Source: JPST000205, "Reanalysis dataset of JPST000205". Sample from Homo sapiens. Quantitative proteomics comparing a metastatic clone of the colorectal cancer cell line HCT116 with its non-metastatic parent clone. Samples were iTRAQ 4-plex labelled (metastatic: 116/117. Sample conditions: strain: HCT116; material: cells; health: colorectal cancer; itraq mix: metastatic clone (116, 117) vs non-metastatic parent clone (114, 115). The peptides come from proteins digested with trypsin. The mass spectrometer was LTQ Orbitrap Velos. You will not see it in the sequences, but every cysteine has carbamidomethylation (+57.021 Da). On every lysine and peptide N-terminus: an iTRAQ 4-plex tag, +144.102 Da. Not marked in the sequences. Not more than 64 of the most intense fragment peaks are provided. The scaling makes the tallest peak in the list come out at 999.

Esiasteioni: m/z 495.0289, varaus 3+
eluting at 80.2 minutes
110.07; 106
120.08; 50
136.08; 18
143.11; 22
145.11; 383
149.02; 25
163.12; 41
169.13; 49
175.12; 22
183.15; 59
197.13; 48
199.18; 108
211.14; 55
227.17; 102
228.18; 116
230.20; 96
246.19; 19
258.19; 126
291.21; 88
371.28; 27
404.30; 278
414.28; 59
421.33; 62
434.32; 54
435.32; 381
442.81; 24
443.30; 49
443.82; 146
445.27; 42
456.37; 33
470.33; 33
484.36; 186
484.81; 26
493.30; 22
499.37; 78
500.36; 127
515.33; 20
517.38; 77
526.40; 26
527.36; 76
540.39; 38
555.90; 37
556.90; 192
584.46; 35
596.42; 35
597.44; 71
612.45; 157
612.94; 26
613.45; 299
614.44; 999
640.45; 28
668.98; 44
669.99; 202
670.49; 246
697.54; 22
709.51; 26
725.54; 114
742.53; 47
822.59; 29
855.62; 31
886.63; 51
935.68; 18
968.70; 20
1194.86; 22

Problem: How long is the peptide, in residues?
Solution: Number of residues: 9.

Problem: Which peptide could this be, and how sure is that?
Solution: {"IILLKPIIK": "almost certain"}

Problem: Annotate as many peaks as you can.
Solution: 145.11 tag ion, 183.15 internal PI-28, 199.18 internal IL-28, 211.14 internal PI, 227.17 internal IL, 230.20 a1, 258.19 b1, 291.21 y1, 371.28 b2, 404.30 y2, 435.32 b5^2, 443.82 y5^2, 456.37 a3, 484.36 b3, 499.37 y3-18, 500.36 y6^2, 517.38 y3, 540.39 b7^2, 556.90 y7^2, 596.42 y4-18, 597.44 b4, 613.45 y8^2, 614.44 y4, 886.63 y5

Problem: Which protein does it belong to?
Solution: Cytoskeleton-associated protein 5 (CKAP5, Q14008), residues 159 to 167.

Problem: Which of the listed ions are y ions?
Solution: y1, y2, y3, y4, y5, y6, y7 and y8.

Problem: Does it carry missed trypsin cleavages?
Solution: Zero.

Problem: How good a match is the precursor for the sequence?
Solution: +0.7 ppm, based on a calculated m/z of 495.0286.